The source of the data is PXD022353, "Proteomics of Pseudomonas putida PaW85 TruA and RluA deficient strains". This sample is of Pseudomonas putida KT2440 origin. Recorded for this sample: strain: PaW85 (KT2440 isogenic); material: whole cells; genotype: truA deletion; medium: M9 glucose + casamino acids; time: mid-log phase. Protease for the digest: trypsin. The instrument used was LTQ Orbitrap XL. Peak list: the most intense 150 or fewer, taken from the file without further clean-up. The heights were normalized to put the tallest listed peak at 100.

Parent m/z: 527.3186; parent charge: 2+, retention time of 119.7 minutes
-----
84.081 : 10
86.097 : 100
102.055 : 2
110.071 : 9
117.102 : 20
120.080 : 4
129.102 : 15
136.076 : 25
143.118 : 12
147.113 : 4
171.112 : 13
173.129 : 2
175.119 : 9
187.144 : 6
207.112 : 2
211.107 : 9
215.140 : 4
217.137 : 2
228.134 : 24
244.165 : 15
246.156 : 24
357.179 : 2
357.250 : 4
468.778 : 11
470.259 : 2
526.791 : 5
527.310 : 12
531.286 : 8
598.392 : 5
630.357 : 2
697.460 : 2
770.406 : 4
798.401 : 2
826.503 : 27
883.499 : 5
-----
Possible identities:
  VQEVLQLPK - 0.99
Modifications: none
Calculated monoisotopic mass: 1052.6230 Da
Bond coverage: 6 of 8
Protein match: CheV-like chemotaxis protein (PP_2128, Q88L09)
Residues: 40-48
Order not shown by the fragments: V1-Q2, L5-Q6
Ion assignments: K-NH3 immonium 84.08, L/I immonium 86.10, E immonium 102.06, y1-H2O 129.10, y1 147.11, b2-NH3 211.11, b2 228.13, y2 244.17, b3 357.18, y3 357.25, y8-H2O++ 468.78, internal QEVL 470.26, y5 598.39, y6 697.46, y7 826.50